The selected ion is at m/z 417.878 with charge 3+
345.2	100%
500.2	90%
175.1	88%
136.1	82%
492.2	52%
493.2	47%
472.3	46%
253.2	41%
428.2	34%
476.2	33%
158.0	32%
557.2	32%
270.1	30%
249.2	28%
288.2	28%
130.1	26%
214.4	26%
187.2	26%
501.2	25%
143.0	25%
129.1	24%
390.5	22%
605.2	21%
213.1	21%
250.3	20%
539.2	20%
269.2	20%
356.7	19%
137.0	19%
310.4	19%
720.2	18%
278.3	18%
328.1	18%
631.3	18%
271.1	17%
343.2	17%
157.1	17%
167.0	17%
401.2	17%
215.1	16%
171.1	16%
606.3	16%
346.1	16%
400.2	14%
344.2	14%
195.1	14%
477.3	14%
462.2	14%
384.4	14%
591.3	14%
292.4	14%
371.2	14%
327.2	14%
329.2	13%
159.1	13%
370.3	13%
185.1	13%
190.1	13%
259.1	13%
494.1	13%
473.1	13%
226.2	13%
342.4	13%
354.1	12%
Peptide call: LRTEMEM[+15.9949]GLR
How sure: 0.75
Close rivals: LRTEM[+15.9949]EMGLR, 0.20
These differ only in where the modification sits.
Source protein: Hexokinase-1 (Hk1, P05708) | Taxon: Rattus norvegicus
Fragment matches, assuming the first: 345.2 = y3 | 500.2 = b4 | 175.1 = y1 | 136.1 = b2++ | 492.2 = y4 | 253.2 = b2-NH3 | 270.1 = b2 | 288.2 = y2 | 501.2 = b4 iso1 | 539.2 = b9++ | 328.1 = y3-NH3 | 631.3 = b5 | 343.2 = a3 | 157.1 = y1-H2O | 371.2 = b3 | 327.2 = y3-H2O | 354.1 = b3-NH3

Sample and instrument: Biological source: Rattus norvegicus. The sample: strain: Sprague Dawley; material: ventral tegmental area tissue; extract: RIPA lysate, SDS-PAGE in-gel trypsin digest. The instrument was Orbitrap Fusion Lumos. The fragment scans are low resolution (about ±0.5 m/z).